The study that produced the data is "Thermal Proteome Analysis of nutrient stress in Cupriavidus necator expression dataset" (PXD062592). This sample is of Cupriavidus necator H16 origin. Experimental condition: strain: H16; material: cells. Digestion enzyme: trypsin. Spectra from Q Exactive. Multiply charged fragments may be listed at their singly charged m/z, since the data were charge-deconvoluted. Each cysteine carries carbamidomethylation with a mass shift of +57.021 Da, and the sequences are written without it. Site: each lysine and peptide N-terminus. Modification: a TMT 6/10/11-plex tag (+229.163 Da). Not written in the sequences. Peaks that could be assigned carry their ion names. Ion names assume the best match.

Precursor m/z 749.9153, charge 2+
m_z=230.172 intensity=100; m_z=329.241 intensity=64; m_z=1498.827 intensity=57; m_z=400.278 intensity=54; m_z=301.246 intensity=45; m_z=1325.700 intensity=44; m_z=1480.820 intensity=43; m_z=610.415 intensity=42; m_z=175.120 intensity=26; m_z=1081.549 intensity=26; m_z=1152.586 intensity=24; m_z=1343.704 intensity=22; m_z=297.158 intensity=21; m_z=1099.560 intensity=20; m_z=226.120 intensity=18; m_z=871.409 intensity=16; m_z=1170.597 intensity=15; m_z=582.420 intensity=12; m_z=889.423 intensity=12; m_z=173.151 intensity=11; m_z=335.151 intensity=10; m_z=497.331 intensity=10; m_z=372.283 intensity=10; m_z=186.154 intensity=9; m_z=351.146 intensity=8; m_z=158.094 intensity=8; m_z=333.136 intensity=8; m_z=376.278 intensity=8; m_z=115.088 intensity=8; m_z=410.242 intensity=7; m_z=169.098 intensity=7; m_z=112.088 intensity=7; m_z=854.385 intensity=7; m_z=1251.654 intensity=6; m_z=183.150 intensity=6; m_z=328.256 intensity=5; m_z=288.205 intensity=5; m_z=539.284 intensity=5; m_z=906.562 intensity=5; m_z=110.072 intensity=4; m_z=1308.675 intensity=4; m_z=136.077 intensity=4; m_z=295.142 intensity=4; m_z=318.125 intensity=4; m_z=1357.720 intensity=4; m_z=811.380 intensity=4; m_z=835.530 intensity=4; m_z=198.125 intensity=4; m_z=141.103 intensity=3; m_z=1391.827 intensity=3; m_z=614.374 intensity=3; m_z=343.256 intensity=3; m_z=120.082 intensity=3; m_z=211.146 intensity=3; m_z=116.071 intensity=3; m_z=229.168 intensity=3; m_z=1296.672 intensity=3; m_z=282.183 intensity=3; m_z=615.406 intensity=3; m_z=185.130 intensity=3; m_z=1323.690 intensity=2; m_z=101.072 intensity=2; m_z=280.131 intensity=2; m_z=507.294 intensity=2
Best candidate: unidentified
Neutral mass: 1497.816 Da